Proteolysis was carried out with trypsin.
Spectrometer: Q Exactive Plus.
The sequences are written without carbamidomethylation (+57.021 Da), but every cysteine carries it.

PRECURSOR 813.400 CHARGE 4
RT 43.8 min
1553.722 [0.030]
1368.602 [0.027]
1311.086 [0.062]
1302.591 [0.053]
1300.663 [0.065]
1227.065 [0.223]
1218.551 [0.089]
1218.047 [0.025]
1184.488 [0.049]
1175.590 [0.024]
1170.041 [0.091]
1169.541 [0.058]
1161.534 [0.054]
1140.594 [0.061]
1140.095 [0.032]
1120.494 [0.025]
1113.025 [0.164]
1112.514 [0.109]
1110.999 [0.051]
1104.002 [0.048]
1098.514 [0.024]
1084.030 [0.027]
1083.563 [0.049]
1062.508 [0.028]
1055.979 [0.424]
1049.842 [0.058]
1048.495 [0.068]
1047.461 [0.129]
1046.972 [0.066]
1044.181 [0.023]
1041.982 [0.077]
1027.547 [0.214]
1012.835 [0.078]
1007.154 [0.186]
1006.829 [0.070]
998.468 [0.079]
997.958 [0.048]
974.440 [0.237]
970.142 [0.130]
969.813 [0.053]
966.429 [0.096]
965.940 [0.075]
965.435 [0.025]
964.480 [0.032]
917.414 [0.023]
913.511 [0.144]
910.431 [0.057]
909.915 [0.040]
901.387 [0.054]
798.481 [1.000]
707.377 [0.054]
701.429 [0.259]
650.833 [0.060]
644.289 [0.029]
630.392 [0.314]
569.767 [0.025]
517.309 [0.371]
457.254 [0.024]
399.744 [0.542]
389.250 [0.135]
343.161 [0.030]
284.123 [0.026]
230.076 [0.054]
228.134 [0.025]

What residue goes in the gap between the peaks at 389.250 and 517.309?
The gap comes to 128.059. The residue that fits is glutamine (Q), residue mass 128.059.

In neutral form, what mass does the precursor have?
Computed: 3249.571 Da. Method: (m/z − 1.00728) × 4.

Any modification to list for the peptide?
No, none.

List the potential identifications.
{"NTQDFTGHALALYRDDEYLNDPAIQTIR": "very high, 99%"}

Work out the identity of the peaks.
228.134: internal LN; 230.076: internal ND; 284.123: internal DPA; 343.161: internal LND; 389.250: y3; 399.744: y7++; 457.254: y8++; 517.309: y4; 569.767: b11-H2O++; 630.392: y5; 701.429: y6; 798.481: y7; 901.387: b8; 909.915: b16++; 913.511: y8; 965.435: b17-H2O++; 965.940: b17-NH3++; 969.813: y25+++; 970.142: y25+++ iso1; 974.440: b17++; 1027.547: y9; 1046.972: b18-H2O++; 1047.461: b18-NH3++; 1055.979: b18++; 1083.563: y18++; 1104.002: b19-NH3++; 1112.514: b19++; 1113.025: b19++ iso1; 1140.095: y19++; 1140.594: y19++ iso1; 1169.541: b20++; 1170.041: b20++ iso1; 1175.590: y20++; 1218.047: b21-H2O++; 1218.551: b21-NH3++; 1227.065: b21++; 1302.591: b23-NH3++; 1311.086: b23++

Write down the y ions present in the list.
y3, y4, y5, y6, y7, y8, y9, y18, y19, y20 and y25.